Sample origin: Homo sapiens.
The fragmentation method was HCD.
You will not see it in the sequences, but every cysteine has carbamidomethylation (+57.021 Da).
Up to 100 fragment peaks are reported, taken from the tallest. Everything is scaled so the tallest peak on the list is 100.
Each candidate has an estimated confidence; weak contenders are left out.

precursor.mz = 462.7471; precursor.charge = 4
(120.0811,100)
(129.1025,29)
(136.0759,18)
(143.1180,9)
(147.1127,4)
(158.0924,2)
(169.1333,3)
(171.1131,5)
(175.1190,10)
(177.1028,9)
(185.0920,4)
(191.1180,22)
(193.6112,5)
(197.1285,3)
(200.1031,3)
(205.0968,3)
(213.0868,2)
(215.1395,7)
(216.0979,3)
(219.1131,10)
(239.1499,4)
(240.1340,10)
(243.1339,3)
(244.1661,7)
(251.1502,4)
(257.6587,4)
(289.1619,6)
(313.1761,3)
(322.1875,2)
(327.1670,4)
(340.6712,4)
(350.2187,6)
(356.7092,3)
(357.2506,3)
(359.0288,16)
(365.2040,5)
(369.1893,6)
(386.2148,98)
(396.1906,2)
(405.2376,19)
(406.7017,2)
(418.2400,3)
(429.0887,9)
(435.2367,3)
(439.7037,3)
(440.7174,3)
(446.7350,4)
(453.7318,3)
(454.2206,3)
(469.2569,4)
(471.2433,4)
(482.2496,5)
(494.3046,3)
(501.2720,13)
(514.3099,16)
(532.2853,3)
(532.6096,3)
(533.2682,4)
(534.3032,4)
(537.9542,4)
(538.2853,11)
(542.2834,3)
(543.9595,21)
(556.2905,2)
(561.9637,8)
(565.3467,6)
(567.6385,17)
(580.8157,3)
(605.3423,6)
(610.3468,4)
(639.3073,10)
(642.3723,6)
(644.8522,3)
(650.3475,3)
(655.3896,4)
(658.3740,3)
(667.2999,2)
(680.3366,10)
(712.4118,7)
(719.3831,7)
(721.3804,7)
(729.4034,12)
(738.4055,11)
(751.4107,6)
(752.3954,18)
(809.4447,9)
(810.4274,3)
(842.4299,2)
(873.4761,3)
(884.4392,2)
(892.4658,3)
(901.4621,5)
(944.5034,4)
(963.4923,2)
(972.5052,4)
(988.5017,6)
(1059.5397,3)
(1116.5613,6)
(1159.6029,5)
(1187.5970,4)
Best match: FAQWRPVAYSQKPGGR
Confidence: confident
Other contenders: -
Modifications: none
Backbone bonds with an ion: 11 of 15
From protein: Glycosylated lysosomal membrane protein (GLMP, Q8WWB7)
Position in protein: 279-294
Protein's organism: Homo sapiens
Stretches of unproven order: W4-V7
Peak labels: 120.0811 immonium F, 136.0759 immonium Y, 143.1180 internal VA-CO, 158.0924 y(1)-NH3, 169.1333 internal PV-CO, 171.1131 internal VA, 175.1190 y(1), 191.1180 a(2), 193.6112 y(4) 2+, 197.1285 internal PV, 200.1031 internal AQ, 216.0979 internal SQ, 219.1131 b(2), 257.6587 y(5) 2+, 289.1619 y(3), 313.1761 y(6)-NH3 2+, 365.2040 y(7) 2+, 369.1893 y(4)-NH3, 386.2148 y(4), 446.7350 y(8) 2+, 471.2433 internal QWR, 482.2496 y(9) 2+, 501.2720 y(13) 3+, 514.3099 y(5), 542.2834 internal AQWR, 543.9595 y(14) 3+, 567.6385 y(15) 3+, 642.3723 y(6), 729.4034 y(7), 751.4107 y(13) 2+, 892.4658 y(8)